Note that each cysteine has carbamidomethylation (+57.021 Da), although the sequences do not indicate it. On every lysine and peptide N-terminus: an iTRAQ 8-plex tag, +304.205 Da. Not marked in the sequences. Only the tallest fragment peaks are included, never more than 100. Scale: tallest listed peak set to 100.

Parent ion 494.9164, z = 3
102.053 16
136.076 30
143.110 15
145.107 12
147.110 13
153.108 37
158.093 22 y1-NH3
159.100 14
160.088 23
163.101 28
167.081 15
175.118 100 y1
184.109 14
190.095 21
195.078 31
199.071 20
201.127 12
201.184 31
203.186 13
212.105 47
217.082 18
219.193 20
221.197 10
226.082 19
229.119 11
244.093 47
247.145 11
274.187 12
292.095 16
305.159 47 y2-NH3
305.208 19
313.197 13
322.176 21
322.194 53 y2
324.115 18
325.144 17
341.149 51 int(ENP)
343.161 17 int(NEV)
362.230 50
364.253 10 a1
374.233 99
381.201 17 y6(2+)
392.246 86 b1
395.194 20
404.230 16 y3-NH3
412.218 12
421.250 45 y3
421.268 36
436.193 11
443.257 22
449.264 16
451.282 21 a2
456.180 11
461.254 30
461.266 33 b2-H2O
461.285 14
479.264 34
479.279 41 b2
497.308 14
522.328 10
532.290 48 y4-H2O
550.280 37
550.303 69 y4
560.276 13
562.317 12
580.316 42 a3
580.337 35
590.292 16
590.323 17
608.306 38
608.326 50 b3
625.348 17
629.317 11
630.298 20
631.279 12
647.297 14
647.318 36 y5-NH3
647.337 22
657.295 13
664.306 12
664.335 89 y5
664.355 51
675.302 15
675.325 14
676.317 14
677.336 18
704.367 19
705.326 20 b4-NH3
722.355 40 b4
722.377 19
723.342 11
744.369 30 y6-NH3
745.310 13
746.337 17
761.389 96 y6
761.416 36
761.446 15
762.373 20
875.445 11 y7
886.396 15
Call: SSENPNEVFR (99%)
Modifications: only the fixed ones
Monoisotopic mass: 1481.7417 Da
Error: -9.7 ppm
Cleavages seen: 9 of 9
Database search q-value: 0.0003
Species: Felis catus
Order not fixed by the main ion series: none

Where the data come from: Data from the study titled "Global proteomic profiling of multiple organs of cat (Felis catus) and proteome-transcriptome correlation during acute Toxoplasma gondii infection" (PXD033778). Sample species: Felis catus. Sample details: time: 7 days post-infection. The protease here was trypsin. The instrument in this experiment was TripleTOF 5600.